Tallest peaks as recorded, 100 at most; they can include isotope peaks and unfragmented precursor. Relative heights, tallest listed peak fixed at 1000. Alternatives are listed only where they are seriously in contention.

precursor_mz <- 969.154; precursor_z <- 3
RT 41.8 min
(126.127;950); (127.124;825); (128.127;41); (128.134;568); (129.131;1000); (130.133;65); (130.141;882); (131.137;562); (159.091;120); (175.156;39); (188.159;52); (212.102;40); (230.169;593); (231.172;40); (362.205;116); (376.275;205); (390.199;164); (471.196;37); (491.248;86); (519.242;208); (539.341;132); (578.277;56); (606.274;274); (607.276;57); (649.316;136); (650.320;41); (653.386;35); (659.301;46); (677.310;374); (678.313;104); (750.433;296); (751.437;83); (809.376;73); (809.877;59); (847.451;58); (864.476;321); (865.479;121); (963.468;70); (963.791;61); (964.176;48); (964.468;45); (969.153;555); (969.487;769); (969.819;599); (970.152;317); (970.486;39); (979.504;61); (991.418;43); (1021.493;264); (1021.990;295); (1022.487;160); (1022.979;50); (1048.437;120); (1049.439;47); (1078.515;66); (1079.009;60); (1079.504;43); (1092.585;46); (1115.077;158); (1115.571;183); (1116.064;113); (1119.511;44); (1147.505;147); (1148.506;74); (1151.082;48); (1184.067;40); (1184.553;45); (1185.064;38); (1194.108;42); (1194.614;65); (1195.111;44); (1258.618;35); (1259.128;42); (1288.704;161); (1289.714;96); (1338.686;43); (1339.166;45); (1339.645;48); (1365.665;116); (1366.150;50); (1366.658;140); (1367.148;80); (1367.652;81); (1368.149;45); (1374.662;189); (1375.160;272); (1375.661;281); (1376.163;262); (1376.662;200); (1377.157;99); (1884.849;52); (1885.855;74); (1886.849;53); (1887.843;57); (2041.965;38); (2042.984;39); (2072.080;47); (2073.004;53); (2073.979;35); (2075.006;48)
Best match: (+229.16)-C(+57.02)ESAPGC(+57.02)GVWQRPVIDNPNYK(+229.16)
ID confidence: confident
Mods: a TMT 6/10/11-plex tag on the N-terminus, carbamidomethylation on C1, carbamidomethylation on C7 and a TMT 6/10/11-plex tag on K21; Elemental formula: C121[13C]8H199N33[15N]2O37S2; Share of listed intensity explained: 83%; From protein: Calnexin (CANX, P27824); Order taken from the database: P5-C7, W10-R12, P13-V14
What each peak is:
376.275  y1
539.341  y2
653.386  y3
750.433  y4
864.476  y5
979.504  y6
1092.585  y7
1288.704  y9
1115.077  y17^2
1194.108  y19^2
1258.618  y20^2
390.199  b1
519.242  b2
606.274  b3
677.310  b4
991.418  b7
1048.437  b8
1147.505  b9
809.376  b12^2
2041.965  b16
1021.493  b16^2
1078.515  b17^2
1184.067  b19^2
847.451  y5-17
659.301  b4-18
362.205  a1
491.248  a2
578.277  a3
649.316  a4
1119.511  a9
963.468  prec-17^3
969.153  prec^3
212.102  internal NP
159.091  imm. W
230.169  intact tag
126.127  reporter
127.124  reporter
128.127  reporter
128.134  reporter
129.131  reporter
130.133  reporter
130.141  reporter
131.137  reporter
231.172  intact tag M+1
607.276  b3 M+1
650.320  a4 M+1
678.313  b4 M+1
751.437  y4 M+1
809.877  b12^2 M+1
865.479  y5 M+1
969.487  prec^3 M+1
969.819  prec^3 M+2
970.152  prec^3 M+3
1021.990  b16^2 M+1
1022.487  b16^2 M+2
1022.979  b16^2 M+3
1049.439  b8 M+1
1079.009  b17^2 M+1
1079.504  b17^2 M+2
1115.571  y17^2 M+1
1116.064  y17^2 M+2
1148.506  b9 M+1
1194.614  y19^2 M+1
1195.111  y19^2 M+2
1259.128  y20^2 M+1
1289.714  y9 M+1
2042.984  b16 M+1

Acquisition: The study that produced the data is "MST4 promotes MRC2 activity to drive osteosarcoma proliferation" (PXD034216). The sample is from Homo sapiens. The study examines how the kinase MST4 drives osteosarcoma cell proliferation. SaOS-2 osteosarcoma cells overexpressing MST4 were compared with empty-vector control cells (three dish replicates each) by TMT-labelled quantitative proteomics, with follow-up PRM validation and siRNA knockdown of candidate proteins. The sample: strain: SaOS-2; material: osteosarcoma cells; tmt mix: MST4 overexpression and empty vector control, three replicates each. Digested with trypsin. Instrument used: Orbitrap Fusion. Fragmentation used: HCD.